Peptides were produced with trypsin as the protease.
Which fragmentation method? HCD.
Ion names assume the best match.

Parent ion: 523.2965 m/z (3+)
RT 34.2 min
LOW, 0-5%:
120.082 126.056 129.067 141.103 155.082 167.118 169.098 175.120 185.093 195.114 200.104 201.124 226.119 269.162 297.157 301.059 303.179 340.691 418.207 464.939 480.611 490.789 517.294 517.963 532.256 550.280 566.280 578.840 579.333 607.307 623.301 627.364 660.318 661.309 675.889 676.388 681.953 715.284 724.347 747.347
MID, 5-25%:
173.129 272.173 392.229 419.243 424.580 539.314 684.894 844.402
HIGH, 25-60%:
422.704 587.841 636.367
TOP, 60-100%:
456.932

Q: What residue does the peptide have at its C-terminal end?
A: Arginine, i.e. R.

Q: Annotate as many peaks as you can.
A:
  175.120 y1
  303.179 y3
  418.207 y4
  490.789 y9++
  539.314 y10++
  587.841 y11++
  636.367 y12++
  684.894 y13++
  456.932 y13+++
  480.611 y14+++
  129.067 b2
  200.104 b3
  297.157 b4
  579.333 y11-NH3++
  269.162 a4
  517.294 parent-H2O+++

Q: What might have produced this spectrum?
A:
* GAAPPPPPPVIRN[Deamidated]GAR (0.99)